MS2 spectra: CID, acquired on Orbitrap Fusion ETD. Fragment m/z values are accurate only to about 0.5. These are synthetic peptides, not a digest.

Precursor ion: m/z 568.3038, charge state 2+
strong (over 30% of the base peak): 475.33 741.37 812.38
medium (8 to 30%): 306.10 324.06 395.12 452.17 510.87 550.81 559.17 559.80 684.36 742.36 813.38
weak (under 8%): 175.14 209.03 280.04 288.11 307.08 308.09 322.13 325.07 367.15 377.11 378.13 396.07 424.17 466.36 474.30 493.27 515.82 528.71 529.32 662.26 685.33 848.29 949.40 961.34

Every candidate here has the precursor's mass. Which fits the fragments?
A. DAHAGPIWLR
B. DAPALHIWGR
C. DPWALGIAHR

A; DAHAGPIWLR.

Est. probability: 0.99
Annotation:
| m/z | ion |
|---|---|
| 475.33 | y8++ |
| 741.37 | y6 |
| 812.38 | y7 |
| 510.87 | y9++ |
| 324.06 | b3 |
| 395.12 | b4 |
| 684.36 | y5 |
| 742.36 | y6 isotope |
| 559.17 | precursor-H2O++ |
| 813.38 | y7 isotope |
| 306.10 | b3-H2O |
| 452.17 | b5 |
| 474.30 | y3 |
| 685.33 | y5 isotope |
| 961.34 | b9 |
| 367.15 | a4 |
| 662.26 | b7 |
| 288.11 | y2 |
| 378.13 | b4-NH3 |
| 848.29 | b8 |
| 396.07 | b4 isotope |
| 377.11 | b4-H2O |
| 175.14 | y1 |